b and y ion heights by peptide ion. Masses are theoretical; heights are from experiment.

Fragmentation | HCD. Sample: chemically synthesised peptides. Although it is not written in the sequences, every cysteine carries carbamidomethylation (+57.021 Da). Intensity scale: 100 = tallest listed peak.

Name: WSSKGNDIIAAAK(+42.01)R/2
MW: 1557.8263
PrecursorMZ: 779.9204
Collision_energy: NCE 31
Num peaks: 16
175.119 19 y1
345.224 5 y2
416.262 13 y3
487.299 14 y4
546.267 6 b5
558.336 51 y5
599.849 25 y11^2
643.365 18 y12^2
671.420 59 y6
686.881 18 y13^2
784.504 33 y7
899.531 18 y8
1013.574 17 y9
1070.595 100 y10
1198.690 7 y11
1285.722 7 y12

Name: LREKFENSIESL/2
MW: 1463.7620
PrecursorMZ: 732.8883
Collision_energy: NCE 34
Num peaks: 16
132.102 74 y1
219.134 100 y2
270.192 19 b2
348.177 8 y3
399.235 19 b3
459.246 20 b7^2
502.762 52 b8^2
527.330 23 b4
559.304 14 b9^2
623.825 11 b10^2
674.398 12 b5
803.441 44 b6
917.484 40 b7
1004.516 37 b8
1117.600 41 b9
1246.643 32 b10

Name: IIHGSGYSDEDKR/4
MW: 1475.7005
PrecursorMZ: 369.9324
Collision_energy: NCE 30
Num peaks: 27
152.111 9 y2^2
175.119 25 y1
182.621 4 b3^2
209.624 12 y3^2
274.145 8 y4^2
303.214 77 y2
331.659 16 y5^2
364.234 5 b3
375.175 44 y6^2
417.518 100 y11^3
418.241 22 y3
421.256 2 b4
455.213 16 y12^3
456.707 10 y7^2
485.217 17 y8^2
528.733 11 y9^2
547.283 34 y4
557.244 38 y10^2
565.309 7 b6
625.773 12 y11^2
662.310 34 y5
728.373 2 b7
749.342 51 y6
912.406 4 y7
969.427 5 y8
1056.459 1 y9
1113.481 2 y10

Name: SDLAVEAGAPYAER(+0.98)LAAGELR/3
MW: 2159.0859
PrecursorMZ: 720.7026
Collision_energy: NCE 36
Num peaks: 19
175.119 14 y1
203.066 12 b2
288.203 34 y2
316.150 65 b3
387.187 46 b4
417.246 3 y3
474.267 39 y4
486.256 13 b5
545.304 60 y5
615.298 6 b6
616.341 100 y6
673.857 13 y12^2
729.425 65 y7
743.357 3 b8
814.394 9 b9
886.510 8 y8
1015.553 11 y9
1086.590 9 y10
1346.706 10 y12

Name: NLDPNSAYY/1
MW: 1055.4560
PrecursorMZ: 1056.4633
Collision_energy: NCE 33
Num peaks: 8
228.134 65 b2
343.161 43 b3
345.145 42 y2
554.257 4 b5
641.289 17 b6
712.326 61 b7
714.309 100 y6
875.389 20 b8

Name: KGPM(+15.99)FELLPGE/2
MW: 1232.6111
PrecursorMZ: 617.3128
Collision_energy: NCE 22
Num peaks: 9
148.060 1 y1
302.135 100 y3
415.219 3 y4
466.749 3 b8^2
515.276 2 b9^2
543.786 1 b10^2
819.407 4 b7
932.491 90 b8
1086.565 1 b10

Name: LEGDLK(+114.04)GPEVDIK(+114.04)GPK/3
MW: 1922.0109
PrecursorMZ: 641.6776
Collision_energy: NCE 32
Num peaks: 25
147.113 3 y1
243.134 32 b2
244.166 7 y2
301.187 26 y3
415.182 9 b4
500.277 5 y8^2
528.266 19 b5
543.325 27 y4
548.803 10 y9^2
577.314 5 y10^2
656.409 23 y5
698.383 25 y11^2
754.925 9 y12^2
770.404 4 b6
771.436 45 y6
812.439 3 y13^2
827.426 3 b7
840.949 11 y14^2
870.504 26 y7
905.471 6 y15^2
999.547 10 y8
1053.521 2 b9
1096.600 44 y9
1153.621 100 y10
1395.759 5 y11

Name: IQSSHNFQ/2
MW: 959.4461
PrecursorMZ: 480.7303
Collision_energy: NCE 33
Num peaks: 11
147.076 61 y1
242.150 59 b2
294.145 14 y2
334.162 10 b6^2
408.188 10 y3
416.214 6 b4
545.247 59 y4
632.279 20 y5
667.316 13 b6
719.311 100 y6
847.369 30 y7

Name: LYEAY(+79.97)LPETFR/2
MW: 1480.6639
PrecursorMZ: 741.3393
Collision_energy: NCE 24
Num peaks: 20
175.119 4 y1
277.155 58 b2
322.187 5 y2
406.197 31 b3
423.235 10 y3
477.234 13 b4
538.744 8 y8^2
552.278 3 y4
603.266 30 y9^2
649.330 100 y5
684.797 29 y10^2
720.264 24 b5
762.414 37 y6
833.348 19 b6
930.401 1 b7
1005.444 48 y7
1059.443 2 b8
1076.481 74 y8
1205.524 36 y9
1368.587 3 y10